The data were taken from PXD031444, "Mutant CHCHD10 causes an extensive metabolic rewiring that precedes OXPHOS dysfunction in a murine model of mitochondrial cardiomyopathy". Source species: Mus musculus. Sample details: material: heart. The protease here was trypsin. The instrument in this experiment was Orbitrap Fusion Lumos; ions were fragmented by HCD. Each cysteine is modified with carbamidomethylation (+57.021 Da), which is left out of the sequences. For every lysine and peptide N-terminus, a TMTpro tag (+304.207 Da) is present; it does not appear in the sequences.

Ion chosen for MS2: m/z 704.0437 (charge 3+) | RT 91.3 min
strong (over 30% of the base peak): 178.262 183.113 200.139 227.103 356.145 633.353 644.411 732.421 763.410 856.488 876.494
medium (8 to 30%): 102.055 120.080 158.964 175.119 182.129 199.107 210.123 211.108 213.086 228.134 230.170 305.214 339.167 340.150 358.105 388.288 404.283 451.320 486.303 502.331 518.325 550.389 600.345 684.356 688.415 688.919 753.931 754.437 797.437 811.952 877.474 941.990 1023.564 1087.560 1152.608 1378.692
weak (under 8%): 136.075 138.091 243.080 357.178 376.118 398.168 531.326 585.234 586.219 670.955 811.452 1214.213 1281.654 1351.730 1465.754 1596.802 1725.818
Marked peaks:
y1 175.119
y4 486.303
y5 600.345
y6 763.410
y7 876.494
y8 1023.564
y9 1152.608
y10 1281.654
y11 1378.692
b1 404.283
b2 518.325
b3 633.353
b4 732.421
b7 1087.560
internal-PEE 356.145
imm E 102.055
imm F 120.080
imm Y 136.075
cleaved tag 305.214
Possible sequences:
* VNDVPEEFLYNPLTR (99%)
PTMs: only the fixed ones | Molecular formula: C90[13C]7H149N21[15N]2O29 | Precursor error: +1.2 ppm | Matched intensity: 43% | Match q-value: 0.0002 | Precursor neutral mass: 2109.109 Da | Residues whose order the peaks leave open: P12-T14